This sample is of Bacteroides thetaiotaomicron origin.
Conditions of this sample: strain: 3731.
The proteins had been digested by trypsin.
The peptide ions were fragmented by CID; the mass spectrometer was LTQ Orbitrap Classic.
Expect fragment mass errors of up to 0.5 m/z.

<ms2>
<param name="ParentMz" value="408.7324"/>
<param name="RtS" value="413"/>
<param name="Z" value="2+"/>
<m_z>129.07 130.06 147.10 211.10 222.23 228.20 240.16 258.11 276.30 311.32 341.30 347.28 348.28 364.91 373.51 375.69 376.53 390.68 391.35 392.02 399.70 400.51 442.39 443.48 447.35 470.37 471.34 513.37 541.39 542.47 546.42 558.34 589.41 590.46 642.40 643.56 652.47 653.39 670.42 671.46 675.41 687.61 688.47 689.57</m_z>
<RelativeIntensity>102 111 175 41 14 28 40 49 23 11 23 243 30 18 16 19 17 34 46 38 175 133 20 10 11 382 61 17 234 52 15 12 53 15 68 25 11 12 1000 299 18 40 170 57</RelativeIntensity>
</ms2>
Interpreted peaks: {"670.42": "b6", "470.37": "b4", "671.46": "b6 M+1", "347.28": "y3", "541.39": "b5", "147.10": "y1", "399.70": "p-18^2+", "130.06": "y1-17", "642.40": "a6", "471.34": "b4 M+1", "589.41": "y5", "542.47": "b5 M+1", "211.10": "b2-17", "228.20": "b2", "341.30": "b3", "276.30": "y2", "590.46": "y5 M+1"}
Rank 1: ARLEAEK (99%)
PTMs: none; Formula: C34H61N11O12; Theoretical neutral mass: 815.4501 Da; Matched intensity: 75%; Backbone bonds with an ion: 5 of 6; Protein: Small ribosomal subunit protein bS16 (rpsP, Q9RQ15)